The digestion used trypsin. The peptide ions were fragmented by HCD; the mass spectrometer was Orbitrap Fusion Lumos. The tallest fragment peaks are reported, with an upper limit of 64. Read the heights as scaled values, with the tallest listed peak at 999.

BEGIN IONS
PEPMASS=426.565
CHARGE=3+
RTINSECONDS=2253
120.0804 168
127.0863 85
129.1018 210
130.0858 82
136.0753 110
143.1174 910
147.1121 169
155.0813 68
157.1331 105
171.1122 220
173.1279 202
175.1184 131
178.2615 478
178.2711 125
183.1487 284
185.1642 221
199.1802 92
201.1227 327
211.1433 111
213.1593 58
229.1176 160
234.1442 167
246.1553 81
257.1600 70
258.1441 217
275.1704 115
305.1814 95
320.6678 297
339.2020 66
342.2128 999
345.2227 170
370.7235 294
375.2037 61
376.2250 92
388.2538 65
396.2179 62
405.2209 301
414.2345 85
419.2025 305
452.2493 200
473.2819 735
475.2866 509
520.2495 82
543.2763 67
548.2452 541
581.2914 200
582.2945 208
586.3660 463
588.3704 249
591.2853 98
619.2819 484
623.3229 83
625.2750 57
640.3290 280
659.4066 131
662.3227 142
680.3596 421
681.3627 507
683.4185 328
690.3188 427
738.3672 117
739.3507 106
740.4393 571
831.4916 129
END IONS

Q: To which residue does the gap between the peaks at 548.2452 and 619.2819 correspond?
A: Delta = 71.0367; match: alanine (A) (residue mass 71.0371).

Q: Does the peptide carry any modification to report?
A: None to report.

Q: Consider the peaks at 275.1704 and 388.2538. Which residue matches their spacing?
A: Gap 113.0834: leucine or isoleucine (L/I), residue mass 113.0841.

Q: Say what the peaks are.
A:
* 120.0804 = immonium F
* 129.1018 = y1-H2O
* 130.0858 = y1-NH3
* 147.1121 = y1
* 257.1600 = y2-H2O
* 258.1441 = y2-NH3
* 275.1704 = y2
* 388.2538 = y3
* 419.2025 = b3
* 475.2866 = y4
* 520.2495 = a4
* 548.2452 = b4
* 588.3704 = y5
* 591.2853 = a5
* 619.2819 = b5
* 659.4066 = y6
* 662.3227 = a6
* 690.3188 = b6

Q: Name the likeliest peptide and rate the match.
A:
* RFDEAALSIQK: confident
Likely also present: LGPLQVAR [z=2] - b2 171.1122, y1 175.1184, y2 246.1553, y3 345.2227, y4 473.2819, y5 586.3660, y6 683.4185, y7 740.4393